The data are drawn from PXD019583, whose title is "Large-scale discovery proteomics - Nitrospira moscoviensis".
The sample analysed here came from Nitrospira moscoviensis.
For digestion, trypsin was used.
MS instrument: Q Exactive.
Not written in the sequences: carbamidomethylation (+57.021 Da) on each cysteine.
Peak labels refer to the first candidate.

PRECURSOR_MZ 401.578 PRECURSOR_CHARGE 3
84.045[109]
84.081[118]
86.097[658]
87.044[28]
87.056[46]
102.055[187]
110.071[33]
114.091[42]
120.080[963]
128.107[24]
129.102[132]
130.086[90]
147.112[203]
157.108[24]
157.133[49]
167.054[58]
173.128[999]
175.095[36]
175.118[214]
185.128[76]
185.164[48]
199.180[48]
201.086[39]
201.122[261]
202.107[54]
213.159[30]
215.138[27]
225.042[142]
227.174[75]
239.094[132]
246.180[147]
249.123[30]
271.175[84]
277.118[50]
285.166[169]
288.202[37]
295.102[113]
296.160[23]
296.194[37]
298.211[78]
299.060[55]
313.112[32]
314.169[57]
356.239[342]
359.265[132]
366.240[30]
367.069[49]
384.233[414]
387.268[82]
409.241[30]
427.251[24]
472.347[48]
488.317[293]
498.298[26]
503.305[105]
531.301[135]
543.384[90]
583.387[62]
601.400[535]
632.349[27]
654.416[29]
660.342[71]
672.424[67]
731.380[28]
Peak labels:
147.112  y1
246.180  y2
359.265  y3
472.347  y4
543.384  y5
672.424  y6
285.166  b3
384.233  b4
531.301  b5
660.342  b6
731.380  b7
129.102  y1-H2O
130.086  y1-NH3
654.416  y6-H2O
356.239  a4
503.305  a5
632.349  a6
296.160  EAI-H2O internal
298.211  AIL internal
314.169  EAI internal
427.251  EAIL internal
84.045  imm. E-H2O
84.081  imm. K-NH3
86.097  imm. L/I
102.055  imm. E
120.080  imm. F
Shortlist: {"RAGVFEAILVK": "99%"}
Modified residues: none | Molecular formula: C56H95N15O14 | Theoretical neutral mass: 1201.7183 Da | Explained intensity: 52% | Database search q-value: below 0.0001 | Protein's organism: Nitrospira moscoviensis | Observed mass: 1201.712 Da